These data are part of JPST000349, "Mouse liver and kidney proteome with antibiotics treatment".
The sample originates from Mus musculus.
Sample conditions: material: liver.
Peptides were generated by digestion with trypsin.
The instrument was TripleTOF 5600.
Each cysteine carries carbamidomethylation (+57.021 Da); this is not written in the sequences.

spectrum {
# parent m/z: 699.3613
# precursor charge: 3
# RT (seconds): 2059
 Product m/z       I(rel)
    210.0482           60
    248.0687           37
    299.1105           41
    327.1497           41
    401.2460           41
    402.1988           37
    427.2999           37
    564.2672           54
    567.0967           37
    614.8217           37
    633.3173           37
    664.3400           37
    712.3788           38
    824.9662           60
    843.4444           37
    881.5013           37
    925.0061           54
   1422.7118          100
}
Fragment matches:
- y5, 633.3173
- y7 +PL, 843.4444
- y10 2+ +KEQ, 614.8217
- y12 +HG, 1422.7118
- y15 2+ +ILL, 881.5013
- y16 2+ +S, 925.0061
- b2 +CS, 248.0687
Proposed peptides: {"CSSILLHGKEQPLDEELK": "probable, 90%"}
Formula: C90H150N24O31S
Calculated mass: 2095.0620 Da
Error: +0.1 ppm
Protein match: Sodium/potassium-transporting ATPase subunit alpha-1 (Atp1a1, Q8VDN2)
Location: 518-535
Precursor neutral mass: 2095.062 Da